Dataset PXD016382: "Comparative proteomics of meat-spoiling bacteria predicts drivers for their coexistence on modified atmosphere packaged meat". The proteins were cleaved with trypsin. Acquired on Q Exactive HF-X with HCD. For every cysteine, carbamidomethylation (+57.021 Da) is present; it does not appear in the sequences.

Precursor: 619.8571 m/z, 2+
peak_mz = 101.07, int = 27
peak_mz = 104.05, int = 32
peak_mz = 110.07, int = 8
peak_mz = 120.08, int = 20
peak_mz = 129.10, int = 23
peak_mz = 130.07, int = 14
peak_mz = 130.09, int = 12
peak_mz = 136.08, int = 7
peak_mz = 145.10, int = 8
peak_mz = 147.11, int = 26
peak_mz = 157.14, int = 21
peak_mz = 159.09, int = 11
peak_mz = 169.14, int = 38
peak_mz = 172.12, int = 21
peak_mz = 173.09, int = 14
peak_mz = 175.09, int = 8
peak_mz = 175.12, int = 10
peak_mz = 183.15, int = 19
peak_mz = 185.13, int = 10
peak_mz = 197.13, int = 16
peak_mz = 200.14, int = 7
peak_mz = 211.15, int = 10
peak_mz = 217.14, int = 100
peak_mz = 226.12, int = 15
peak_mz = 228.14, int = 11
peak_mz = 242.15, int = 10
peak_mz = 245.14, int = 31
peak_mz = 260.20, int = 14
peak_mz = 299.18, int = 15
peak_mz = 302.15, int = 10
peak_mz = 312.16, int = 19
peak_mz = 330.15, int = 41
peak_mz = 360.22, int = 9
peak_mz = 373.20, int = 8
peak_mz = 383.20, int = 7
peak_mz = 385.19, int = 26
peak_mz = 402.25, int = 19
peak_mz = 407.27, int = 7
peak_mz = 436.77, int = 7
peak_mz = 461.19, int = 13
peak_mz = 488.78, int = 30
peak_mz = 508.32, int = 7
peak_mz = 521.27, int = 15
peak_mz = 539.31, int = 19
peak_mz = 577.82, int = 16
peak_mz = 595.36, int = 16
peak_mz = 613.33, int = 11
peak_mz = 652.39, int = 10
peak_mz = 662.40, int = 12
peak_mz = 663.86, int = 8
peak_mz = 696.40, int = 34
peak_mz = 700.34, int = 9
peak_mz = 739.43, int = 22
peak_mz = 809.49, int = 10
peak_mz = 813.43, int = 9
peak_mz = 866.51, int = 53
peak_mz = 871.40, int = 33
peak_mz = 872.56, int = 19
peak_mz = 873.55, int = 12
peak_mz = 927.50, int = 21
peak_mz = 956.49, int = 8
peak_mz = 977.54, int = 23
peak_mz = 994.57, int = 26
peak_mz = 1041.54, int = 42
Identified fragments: 147.11 (y1); 260.20 (y2); 407.27 (y3); 508.32 (y4); 595.36 (y5); 696.40 (y6); 809.49 (y7); 866.51 (y8); 994.57 (y9); 245.14 (b2); 373.20 (b3); 129.10 (y1-H2O); 130.09 (y1-NH3); 977.54 (y9-NH3); 488.78 (y9-H2O 2+); 217.14 (a2); 299.18 (int LQG); 101.07 (imm. Q); 104.05 (imm. M); 120.08 (imm. F)
Proposed peptide: MLQGITSTFLK - 99%
Modifications: none
Theoretical neutral mass: 1237.6740 Da
Intensity explained: 43%
Taxon: Brochothrix thermosphacta
Peptide ends: one end was not made by the enzyme